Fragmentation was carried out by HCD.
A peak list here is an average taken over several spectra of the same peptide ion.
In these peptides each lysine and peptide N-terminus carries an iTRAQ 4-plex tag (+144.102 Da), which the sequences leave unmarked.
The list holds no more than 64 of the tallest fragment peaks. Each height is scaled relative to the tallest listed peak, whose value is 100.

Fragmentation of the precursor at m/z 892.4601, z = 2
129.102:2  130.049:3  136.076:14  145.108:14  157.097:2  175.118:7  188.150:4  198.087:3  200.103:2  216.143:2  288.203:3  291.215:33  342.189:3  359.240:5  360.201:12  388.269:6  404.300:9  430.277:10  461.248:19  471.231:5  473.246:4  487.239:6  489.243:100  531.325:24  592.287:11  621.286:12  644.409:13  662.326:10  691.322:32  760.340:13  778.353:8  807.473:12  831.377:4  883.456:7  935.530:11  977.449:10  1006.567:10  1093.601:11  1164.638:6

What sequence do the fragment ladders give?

Precursor (2+) at m/z 892.4601: neutral mass 1782.906 Da.

y ladder, starting at 19.018 for water plus a proton, read from the C-terminus:
y1 175.118: +156.100 = R
y2 288.203: +113.085 = L/I
y3 359.240: +71.037 = A
y4 430.277: +71.037 = A
y5 531.325: +101.048 = T
y6 644.409: +113.084 = L/I
y7 807.473: +163.064 = Y
y8 935.530: +128.057 = Q
y9 1006.567: +71.037 = A
y10 1093.601: +87.034 = S
y11 1164.638: +71.037 = A
Step from the last y ion to MH+: 619.27 = unidentified residues

Series: b; read from: N-terminus; start: a proton (1.007):
b? 360.201: +359.194 = possibly N + T, or Q + S, after taking off the terminal +144.10
b? 489.243: +129.042 = E
b? 691.322: +202.079 = possibly A + M, or C + V, or T + T
b? 778.353: +87.031 = S
b? 977.449: +199.096 = possibly A + Q

The complement of y 1164.638 lies 131.04 from b 489.243: M

Together the steps give (359.194 Da)EMASAQYLTAALR, with each open stretch written as its mass. Leu and Ile weigh the same, so both are written L.

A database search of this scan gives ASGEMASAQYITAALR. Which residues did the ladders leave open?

359.194 = (itraq4)-ASG (calculated 359.193)
Total: 1782.906 Da calculated, 1782.906 Da from the precursor.

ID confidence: very high
Marked peaks: 136.076 Y immonium, 145.108 whole tag, 175.118 y1, 188.150 a1, 200.103 internal AQ, 288.203 y2, 342.189 b3-H2O, 359.240 y3, 360.201 b3, 430.277 y4, 461.248 a4, 471.231 b4-H2O, 489.243 b4, 531.325 y5, 644.409 y6, 691.322 b6, 760.340 b7-H2O, 778.353 b7, 807.473 y7, 831.377 b8-H2O, 883.456 precursor-H2O++, 935.530 y8, 977.449 b9, 1006.567 y9, 1093.601 y10, 1164.638 y11